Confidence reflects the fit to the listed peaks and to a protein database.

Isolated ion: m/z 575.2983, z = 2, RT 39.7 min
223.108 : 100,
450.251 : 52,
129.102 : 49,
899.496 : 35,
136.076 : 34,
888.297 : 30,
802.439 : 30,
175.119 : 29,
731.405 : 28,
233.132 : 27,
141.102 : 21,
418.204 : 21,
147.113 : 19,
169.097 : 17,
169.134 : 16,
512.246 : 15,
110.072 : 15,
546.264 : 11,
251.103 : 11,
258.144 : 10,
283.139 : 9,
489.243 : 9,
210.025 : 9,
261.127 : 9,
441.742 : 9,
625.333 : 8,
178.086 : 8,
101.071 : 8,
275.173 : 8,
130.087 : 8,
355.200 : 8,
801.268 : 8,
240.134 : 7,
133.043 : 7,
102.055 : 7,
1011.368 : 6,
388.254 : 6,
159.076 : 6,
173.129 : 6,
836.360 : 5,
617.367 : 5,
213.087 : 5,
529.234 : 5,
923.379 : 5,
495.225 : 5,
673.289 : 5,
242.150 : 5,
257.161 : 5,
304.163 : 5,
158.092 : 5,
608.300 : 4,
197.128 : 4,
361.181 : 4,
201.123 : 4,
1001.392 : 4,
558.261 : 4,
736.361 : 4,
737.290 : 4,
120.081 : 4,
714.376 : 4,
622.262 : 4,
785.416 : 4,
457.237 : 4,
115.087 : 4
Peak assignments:
147.113,y(1)
275.173,y(2)
388.254,y(3)
617.367,y(5)
731.405,y(6)
802.439,y(7)
899.496,y(8)
450.251,y(8)(2+)
251.103,b(2)
129.102,y(1)-H2O
130.087,y(1)-NH3
257.161,y(2)-H2O
258.144,y(2)-NH3
714.376,y(6)-NH3
785.416,y(7)-NH3
441.742,y(8)-NH3(2+)
223.108,a(2)
141.102,internal PA-CO
169.097,internal PA
242.150,internal QI
283.139,internal PAN
457.237,internal NTQI
512.246,internal PANTQ
625.333,internal PANTQI
101.071,Imm-Q
136.076,Imm-Y
Rank 1: SYPANTQIQK
Match probability: 0.99
Elemental formula: C50H80N14O17
Theoretical neutral mass: 1148.5826 Da
Precursor mass error: -0.5 ppm
Backbone bonds with an ion: 7 of 9
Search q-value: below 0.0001
From protein: Sperm microtubule inner protein 1 C-terminal domain-containing protein (DPMN_016297, A0A9D4S4G6)
Residues: 5-14
Precursor neutral mass: 1148.582 Da

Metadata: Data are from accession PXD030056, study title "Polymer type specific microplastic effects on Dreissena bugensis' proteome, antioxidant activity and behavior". Species of origin: Dreissena rostriformis bugensis. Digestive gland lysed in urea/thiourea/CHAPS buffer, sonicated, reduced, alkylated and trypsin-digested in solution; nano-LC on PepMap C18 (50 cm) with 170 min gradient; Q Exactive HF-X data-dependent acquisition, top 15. Sample details: material: digestive gland. enzyme=trypsin. Instrument for these spectra: Q Exactive HF-X.